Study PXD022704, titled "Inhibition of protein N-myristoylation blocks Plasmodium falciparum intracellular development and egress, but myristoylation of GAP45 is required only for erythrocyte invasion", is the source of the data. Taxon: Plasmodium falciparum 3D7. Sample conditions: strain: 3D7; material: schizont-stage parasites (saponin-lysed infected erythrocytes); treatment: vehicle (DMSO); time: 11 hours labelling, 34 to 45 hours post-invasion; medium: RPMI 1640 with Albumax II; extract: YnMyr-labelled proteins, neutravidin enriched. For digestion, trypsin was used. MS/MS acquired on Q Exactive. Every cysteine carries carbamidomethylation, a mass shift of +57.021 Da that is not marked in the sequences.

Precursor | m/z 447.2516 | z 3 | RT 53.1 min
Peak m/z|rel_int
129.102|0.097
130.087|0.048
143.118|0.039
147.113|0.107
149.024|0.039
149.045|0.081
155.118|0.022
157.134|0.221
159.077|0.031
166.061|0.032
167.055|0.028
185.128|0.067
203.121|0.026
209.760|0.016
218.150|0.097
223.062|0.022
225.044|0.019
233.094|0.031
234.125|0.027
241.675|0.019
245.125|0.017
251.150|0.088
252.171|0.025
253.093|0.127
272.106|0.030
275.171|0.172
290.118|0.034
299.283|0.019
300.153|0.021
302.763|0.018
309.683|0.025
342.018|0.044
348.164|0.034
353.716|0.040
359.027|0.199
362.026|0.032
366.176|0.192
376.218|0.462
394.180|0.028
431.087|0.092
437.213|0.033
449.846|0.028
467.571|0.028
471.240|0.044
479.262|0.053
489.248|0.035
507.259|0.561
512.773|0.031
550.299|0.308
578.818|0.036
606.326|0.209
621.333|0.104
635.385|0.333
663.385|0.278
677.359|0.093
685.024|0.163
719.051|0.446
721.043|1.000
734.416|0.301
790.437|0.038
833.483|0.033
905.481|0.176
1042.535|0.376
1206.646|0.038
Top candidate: ALIHDIAVMTGAK
Chance of being right: 99%
Could also be: nothing close
Mods: none; Explained intensity: 62%; Bond coverage: 11 of 12; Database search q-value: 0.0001; Source protein: Heat shock protein 60 (PF3D7_1015600, Q8IJN9); Residues: 316-328; Measured neutral mass: 1338.733 Da; Stretches of unproven order: A1-L2
Fragment assignments: 507.259 y5, 376.218 y4, 1042.535 y10, 635.385 a6, 550.299 b5, 734.416 b7, 663.385 b6, 157.134 a2, 606.326 y6, 366.176 internal-IHD, 905.481 y9, 275.171 y3, 253.093 internal-HD, 147.113 y1, 129.102 y1-H2O, 218.150 y2, 677.359 y7, 251.150 internal-IH, 185.128 b2, 479.262 internal-LIHD, 130.087 y1-NH3, 489.248 y5-H2O, 290.118 internal-MTG, 437.213 internal-HDIA, 833.483 b8, 233.094 internal-MT, 159.077 internal-TG, 272.106 internal-MTG-H2O, 300.153 internal-DIA, 245.125 y5-H2O^2+